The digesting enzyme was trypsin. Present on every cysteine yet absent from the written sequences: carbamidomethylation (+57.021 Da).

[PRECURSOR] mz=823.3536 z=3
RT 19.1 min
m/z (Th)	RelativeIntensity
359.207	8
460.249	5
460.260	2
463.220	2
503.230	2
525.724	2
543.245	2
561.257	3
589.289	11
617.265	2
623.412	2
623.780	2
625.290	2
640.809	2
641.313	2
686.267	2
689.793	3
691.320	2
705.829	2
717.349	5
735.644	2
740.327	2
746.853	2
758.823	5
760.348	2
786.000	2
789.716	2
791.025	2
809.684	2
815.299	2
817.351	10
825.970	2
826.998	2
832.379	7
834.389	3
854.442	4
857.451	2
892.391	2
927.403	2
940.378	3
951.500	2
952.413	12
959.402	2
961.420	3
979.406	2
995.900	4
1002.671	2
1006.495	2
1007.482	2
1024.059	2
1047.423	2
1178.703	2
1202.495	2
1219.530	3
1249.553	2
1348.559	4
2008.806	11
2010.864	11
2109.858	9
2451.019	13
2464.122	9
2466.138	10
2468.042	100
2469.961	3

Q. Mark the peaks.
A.
359.207 → y3
460.249 → y4
589.289 → y5
717.349 → y6
832.379 → y7
961.420 → y8
1219.530 → y10
1348.559 → y11
758.823 → y13++
959.402 → y17++
952.413 → b9
1249.553 → b12
689.793 → b13++
940.378 → b17++
2008.806 → b18
2109.858 → b19
1202.495 → y10-NH3
854.442 → b9-H3PO4
951.500 → b10-H3PO4
640.809 → b13-H3PO4++
995.900 → b18-H2O++
817.351 → precursor-H2O+++
2468.042 → precursor
641.313 → b13-H3PO4++ 13C

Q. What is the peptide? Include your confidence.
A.
1. AAKLS[Phospho]EGSQPAEEEEDQETPSR (prob. 0.85)
2. AAKLSEGS[Phospho]QPAEEEEDQETPSR (prob. 0.15)